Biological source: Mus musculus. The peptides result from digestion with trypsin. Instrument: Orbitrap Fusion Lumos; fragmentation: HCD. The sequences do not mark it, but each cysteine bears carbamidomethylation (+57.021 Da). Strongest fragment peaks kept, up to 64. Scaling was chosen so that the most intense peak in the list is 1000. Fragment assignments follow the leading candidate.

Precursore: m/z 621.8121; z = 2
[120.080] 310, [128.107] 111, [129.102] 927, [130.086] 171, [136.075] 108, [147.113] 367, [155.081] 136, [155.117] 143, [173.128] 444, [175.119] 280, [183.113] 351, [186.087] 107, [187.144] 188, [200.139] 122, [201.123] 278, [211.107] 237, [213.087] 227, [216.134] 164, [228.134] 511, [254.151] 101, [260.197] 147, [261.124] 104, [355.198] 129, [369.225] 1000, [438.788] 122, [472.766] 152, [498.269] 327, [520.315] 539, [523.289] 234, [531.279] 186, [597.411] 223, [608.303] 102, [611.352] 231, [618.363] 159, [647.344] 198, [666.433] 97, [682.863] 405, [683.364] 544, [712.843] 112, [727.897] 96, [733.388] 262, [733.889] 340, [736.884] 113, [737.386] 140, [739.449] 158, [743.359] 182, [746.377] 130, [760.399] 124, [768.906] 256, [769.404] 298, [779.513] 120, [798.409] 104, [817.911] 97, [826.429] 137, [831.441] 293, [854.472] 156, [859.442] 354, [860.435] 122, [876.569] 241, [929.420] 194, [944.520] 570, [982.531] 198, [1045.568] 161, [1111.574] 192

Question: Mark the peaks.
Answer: y1 +K = 147.113, y2 +I = 260.197, y4 +PY = 520.315, y7 +S(ph)NQ = 929.420, b2 +VT = 201.123, y1-H2O = 129.102, y1-NH3 = 130.086, y7-H3PO4 = 831.441, y8-H3PO4 = 944.520, y8-H3PO4 2+ = 472.766, y9-H3PO4 = 1045.568, y9-H3PO4 2+ = 523.289, b2-H2O = 183.113, a2 = 173.128, immonium Y = 136.075

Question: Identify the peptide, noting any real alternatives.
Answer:
  VTLS(ph)NQPYIK: very high

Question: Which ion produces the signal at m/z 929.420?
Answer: The peak at m/z 929.420 belongs to y7, i.e. the last 7 residues (SNQPYIK), charge 1+.